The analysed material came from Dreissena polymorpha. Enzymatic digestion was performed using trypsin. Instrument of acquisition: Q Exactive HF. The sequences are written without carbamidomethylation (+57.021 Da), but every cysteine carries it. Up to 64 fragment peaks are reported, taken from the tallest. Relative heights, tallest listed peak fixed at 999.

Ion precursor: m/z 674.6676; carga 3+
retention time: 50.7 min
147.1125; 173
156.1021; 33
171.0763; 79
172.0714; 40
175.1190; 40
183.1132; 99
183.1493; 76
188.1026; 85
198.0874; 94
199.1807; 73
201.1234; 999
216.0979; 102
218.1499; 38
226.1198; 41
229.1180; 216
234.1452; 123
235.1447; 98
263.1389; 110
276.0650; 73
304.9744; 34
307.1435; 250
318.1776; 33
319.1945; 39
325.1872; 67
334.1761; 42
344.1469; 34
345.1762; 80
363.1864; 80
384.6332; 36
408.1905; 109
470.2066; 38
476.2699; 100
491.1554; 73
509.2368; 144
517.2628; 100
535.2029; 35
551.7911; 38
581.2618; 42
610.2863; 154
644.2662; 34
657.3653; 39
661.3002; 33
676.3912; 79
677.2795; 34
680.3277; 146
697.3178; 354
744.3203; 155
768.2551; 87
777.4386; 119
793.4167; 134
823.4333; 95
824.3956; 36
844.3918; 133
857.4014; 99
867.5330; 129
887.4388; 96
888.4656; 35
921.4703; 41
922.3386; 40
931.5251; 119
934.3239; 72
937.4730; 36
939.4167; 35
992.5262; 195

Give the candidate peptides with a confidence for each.
DLDSNHKELLLYM[Oxidation]DTAK
Posterior probability: 0.99

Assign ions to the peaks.
147.11 y1
218.15 y2
319.19 y3
581.26 y5
744.32 y6
857.40 y7
229.12 b2
344.15 b3
939.42 b8
470.21 b8++
517.26 y5-CH4SO
680.33 y6-CH4SO
201.12 a2